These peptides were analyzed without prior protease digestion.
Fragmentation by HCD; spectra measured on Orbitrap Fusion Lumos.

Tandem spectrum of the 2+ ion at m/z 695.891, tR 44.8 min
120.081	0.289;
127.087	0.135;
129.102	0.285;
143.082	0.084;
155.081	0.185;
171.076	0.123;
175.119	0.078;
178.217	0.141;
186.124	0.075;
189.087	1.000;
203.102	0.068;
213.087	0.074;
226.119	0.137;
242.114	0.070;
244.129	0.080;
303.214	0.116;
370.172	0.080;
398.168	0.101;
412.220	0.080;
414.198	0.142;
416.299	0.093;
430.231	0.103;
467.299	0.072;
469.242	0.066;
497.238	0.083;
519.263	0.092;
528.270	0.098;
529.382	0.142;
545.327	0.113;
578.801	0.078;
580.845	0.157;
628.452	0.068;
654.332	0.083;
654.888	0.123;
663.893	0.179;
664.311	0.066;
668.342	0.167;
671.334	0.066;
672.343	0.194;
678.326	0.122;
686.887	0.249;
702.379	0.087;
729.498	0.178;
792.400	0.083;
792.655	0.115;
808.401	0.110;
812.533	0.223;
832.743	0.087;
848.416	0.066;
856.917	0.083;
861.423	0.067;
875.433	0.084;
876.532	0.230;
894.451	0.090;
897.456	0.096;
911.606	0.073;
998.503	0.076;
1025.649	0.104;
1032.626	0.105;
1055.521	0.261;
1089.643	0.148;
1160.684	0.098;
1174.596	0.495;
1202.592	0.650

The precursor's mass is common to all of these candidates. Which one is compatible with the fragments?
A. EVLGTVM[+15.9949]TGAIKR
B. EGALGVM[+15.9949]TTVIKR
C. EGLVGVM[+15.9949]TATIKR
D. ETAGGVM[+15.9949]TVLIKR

D fits best.

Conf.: almost certain, 99%
Ions assigned: 175.12 (y1), 303.21 (y2), 416.30 (y3), 529.38 (y4), 628.45 (y5), 729.50 (y6), 876.53 (y7), 1032.63 (y9), 1089.64 (y10), 545.33 (y10^2), 1160.68 (y11), 580.85 (y11^2), 812.53 (y7-CH4SO), 911.61 (y8-CH4SO), 1025.65 (y10-CH4SO), 213.09 (b2-H2O), 398.17 (b5-H2O), 497.24 (b6-H2O), 203.10 (a2), 663.89 (precursor-CH4SO^2), 686.89 (precursor-H2O^2)